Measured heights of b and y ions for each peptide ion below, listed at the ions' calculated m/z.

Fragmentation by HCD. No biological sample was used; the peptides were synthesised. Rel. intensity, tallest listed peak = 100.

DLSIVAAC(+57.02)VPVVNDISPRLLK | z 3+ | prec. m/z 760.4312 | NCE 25
1. 147.11 <1%> "y1"
2. 229.12 <16%> "b2"
3. 316.15 <25%> "b3"
4. 429.23 <18%> "b4"
5. 528.30 <13%> "b5"
6. 528.31 <13%> "y9++"
7. 599.34 <5%> "b6"
8. 626.43 <3%> "y5"
9. 670.38 <2%> "b7"
10. 675.91 <23%> "y12++"
11. 713.47 <3%> "y6"
12. 725.44 <10%> "y13++"
13. 805.46 <27%> "y14++"
14. 826.55 <3%> "y7"
15. 840.98 <49%> "y15++"
16. 876.50 <100%> "y16++"
17. 926.03 <83%> "y17++"
18. 982.57 <14%> "y18++"
19. 1026.09 <18%> "y19++"
20. 1055.62 <3%> "y9"
21. 1154.69 <3%> "y10"
22. 1350.81 <14%> "y12"

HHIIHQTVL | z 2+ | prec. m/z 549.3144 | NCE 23
1. 231.17 <3%> "y2"
2. 275.13 <16%> "b2"
3. 332.22 <3%> "y3"
4. 383.71 <14%> "b6++"
5. 388.21 <4%> "b3"
6. 434.23 <63%> "b7++"
7. 460.28 <5%> "y4"
8. 480.78 <19%> "y8++"
9. 483.77 <100%> "b8++"
10. 501.29 <9%> "b4"
11. 597.34 <8%> "y5"
12. 638.35 <12%> "b5"
13. 710.42 <3%> "y6"
14. 766.41 <8%> "b6"
15. 823.50 <12%> "y7"
16. 867.46 <4%> "b7"
17. 960.56 <6%> "y8"

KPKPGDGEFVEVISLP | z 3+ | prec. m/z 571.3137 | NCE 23
1. 116.07 <100%> "y1"
2. 226.15 <3%> "b2"
3. 229.15 <12%> "y2"
4. 316.19 <3%> "y3"
5. 478.75 <2%> "b9++"
6. 528.28 <4%> "b10++"
7. 592.80 <29%> "b11++"
8. 623.35 <1%> "b6"
9. 642.34 <48%> "b12++"
10. 698.88 <27%> "b13++"
11. 742.39 <61%> "b14++"
12. 798.94 <54%> "b15++"
13. 956.48 <1%> "b9"
14. 1055.55 <1%> "b10"

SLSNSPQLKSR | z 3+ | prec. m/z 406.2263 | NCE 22
1. 175.12 <1%> "y1"
2. 195.63 <1%> "y3++"
3. 201.12 <12%> "b2"
4. 262.15 <1%> "y2"
5. 288.16 <1%> "b3"
6. 316.20 <1%> "y5++"
7. 364.72 <6%> "y6++"
8. 390.25 <1%> "y3"
9. 402.20 <1%> "b4"
10. 408.24 <7%> "y7++"
11. 465.26 <7%> "y8++"
12. 503.33 <1%> "y4"
13. 508.78 <100%> "y9++"
14. 565.32 <2%> "y10++"
15. 631.39 <1%> "y5"
16. 728.44 <4%> "y6"
17. 815.47 <1%> "y7"

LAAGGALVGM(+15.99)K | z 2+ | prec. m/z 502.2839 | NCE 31
1. 147.11 <53%> "y1"
2. 185.13 <100%> "b2"
3. 256.17 <10%> "b3"
4. 294.15 <7%> "y2"
5. 351.17 <24%> "y3"
6. 370.21 <9%> "b5"
7. 441.25 <7%> "b6"
8. 450.24 <24%> "y4"
9. 563.32 <18%> "y5"
10. 634.36 <9%> "y6"
11. 691.38 <12%> "y7"
12. 748.40 <45%> "y8"
13. 819.44 <80%> "y9"
14. 890.48 <24%> "y10"

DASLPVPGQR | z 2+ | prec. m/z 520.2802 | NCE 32
1. 175.12 <2%> "y1"
2. 187.07 <9%> "b2"
3. 274.10 <22%> "b3"
4. 327.19 <6%> "y6++"
5. 360.20 <1%> "y3"
6. 383.73 <2%> "y7++"
7. 387.19 <1%> "b4"
8. 457.25 <25%> "y4"
9. 484.24 <1%> "b5"
10. 556.32 <3%> "y5"
11. 653.37 <100%> "y6"
12. 766.46 <3%> "y7"
13. 853.49 <4%> "y8"

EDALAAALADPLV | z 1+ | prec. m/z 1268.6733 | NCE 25
1. 231.17 <1%> "y2"
2. 316.11 <5%> "b3"
3. 328.22 <28%> "y3"
4. 429.20 <7%> "b4"
5. 443.25 <10%> "y4"
6. 500.24 <24%> "b5"
7. 514.29 <2%> "y5"
8. 571.27 <45%> "b6"
9. 627.37 <12%> "y6"
10. 642.31 <100%> "b7"
11. 698.41 <11%> "y7"
12. 755.39 <75%> "b8"
13. 769.45 <6%> "y8"
14. 826.43 <41%> "b9"
15. 840.48 <2%> "y9"
16. 941.46 <40%> "b10"
17. 953.57 <1%> "y10"
18. 1038.51 <3%> "b11"
19. 1151.59 <4%> "b12"

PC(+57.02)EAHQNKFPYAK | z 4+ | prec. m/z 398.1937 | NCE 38
1. 147.11 <63%> "y1"
2. 218.15 <100%> "y2"
3. 239.64 <22%> "y4++"
4. 258.09 <39%> "b2"
5. 298.12 <7%> "b5++"
6. 313.17 <1%> "y5++"
7. 362.15 <14%> "b6++"
8. 371.50 <2%> "b9+++"
9. 381.21 <58%> "y3"
10. 387.13 <31%> "b3"
11. 419.17 <8%> "b7++"
12. 458.17 <27%> "b4"
13. 478.27 <68%> "y4"
14. 556.75 <2%> "b9++"
15. 595.23 <18%> "b5"
16. 625.33 <6%> "y5"
17. 723.29 <9%> "b6"
18. 837.33 <3%> "b7"

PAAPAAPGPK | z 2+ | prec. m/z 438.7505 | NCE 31
1. 147.11 <6%> "y1"
2. 169.10 <89%> "b2"
3. 240.13 <54%> "b3"
4. 244.17 <7%> "y2"
5. 301.19 <2%> "y3"
6. 319.19 <23%> "y7++"
7. 337.19 <3%> "b4"
8. 354.71 <5%> "y8++"
9. 398.24 <57%> "y4"
10. 408.22 <3%> "b5"
11. 469.28 <10%> "y5"
12. 479.26 <2%> "b6"
13. 540.31 <9%> "y6"
14. 633.34 <2%> "b8"
15. 637.37 <100%> "y7"
16. 708.40 <57%> "y8"
17. 779.44 <43%> "y9"

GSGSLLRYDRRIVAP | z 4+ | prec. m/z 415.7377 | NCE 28
1. 116.07 <4%> "y1"
2. 145.06 <4%> "b2"
3. 187.11 <2%> "y2"
4. 356.23 <7%> "y6++"
5. 420.25 <2%> "y10+++"
6. 457.95 <2%> "y11+++"
7. 486.96 <12%> "y12+++"
8. 495.28 <1%> "y8++"
9. 505.96 <100%> "y13+++"
10. 534.97 <11%> "y14+++"

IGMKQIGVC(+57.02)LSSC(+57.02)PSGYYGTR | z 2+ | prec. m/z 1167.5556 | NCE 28
1. 430.25 <13%> "b4"
2. 558.31 <32%> "b5"
3. 671.39 <45%> "b6"
4. 827.48 <25%> "b8"
5. 900.42 <36%> "y8"
6. 1016.98 <30%> "y18++"
7. 1082.50 <16%> "y19++"
8. 1100.60 <13%> "b10"
9. 1111.01 <16%> "y20++"
10. 1147.48 <21%> "y10"
11. 1234.52 <41%> "y11"
12. 1347.60 <16%> "y12"
13. 1507.63 <83%> "y13"
14. 1606.70 <19%> "y14"
15. 1663.72 <100%> "y15"
16. 1776.80 <45%> "y16"
17. 1904.86 <33%> "y17"

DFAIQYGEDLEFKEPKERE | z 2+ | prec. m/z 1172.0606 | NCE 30
1. 263.10 <23%> "b2"
2. 304.16 <4%> "y2"
3. 334.14 <100%> "b3"
4. 433.20 <8%> "y3"
5. 447.22 <18%> "b4"
6. 575.28 <8%> "b5"
7. 658.35 <69%> "y5"
8. 738.35 <8%> "b6"
9. 787.39 <27%> "y6"
10. 803.39 <7%> "y13++"
11. 884.92 <14%> "y14++"
12. 915.49 <11%> "y7"
13. 924.41 <6%> "b8"
14. 948.95 <17%> "y15++"
15. 1005.49 <24%> "y16++"
16. 1039.44 <5%> "b9"
17. 1041.01 <15%> "y17++"
18. 1062.56 <18%> "y8"
19. 1098.53 <8%> "b18++"
20. 1114.55 <25%> "y18++"
21. 1191.60 <9%> "y9"
22. 1304.68 <10%> "y10"

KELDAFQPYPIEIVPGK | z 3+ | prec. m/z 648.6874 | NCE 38
1. 147.11 <12%> "y1"
2. 204.13 <12%> "y2"
3. 258.14 <4%> "b2"
4. 301.19 <100%> "y3"
5. 371.23 <4%> "b3"
6. 400.26 <16%> "y4"
7. 416.71 <4%> "b7++"
8. 486.26 <11%> "b4"
9. 557.29 <55%> "b5"
10. 642.38 <8%> "y6"
11. 704.36 <35%> "b6"
12. 832.42 <43%> "b7"
13. 852.52 <20%> "y8"

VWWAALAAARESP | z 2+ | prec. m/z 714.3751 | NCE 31
1. 116.07 <27%> "y1"
2. 203.10 <11%> "y2"
3. 286.15 <100%> "b2"
4. 443.24 <1%> "y9++"
5. 472.23 <28%> "b3"
6. 488.25 <13%> "y4"
7. 543.27 <16%> "b4"
8. 559.28 <25%> "y5"
9. 613.33 <1%> "b11++"
10. 614.31 <16%> "b5"
11. 630.32 <54%> "y6"
12. 701.36 <87%> "y7"
13. 727.39 <7%> "b6"
14. 798.43 <4%> "b7"
15. 814.44 <74%> "y8"
16. 869.47 <1%> "b8"
17. 885.48 <84%> "y9"
18. 940.50 <4%> "b9"
19. 956.52 <84%> "y10"
20. 1096.61 <4%> "b10"
21. 1142.60 <90%> "y11"
22. 1225.65 <7%> "b11"
23. 1312.68 <14%> "b12"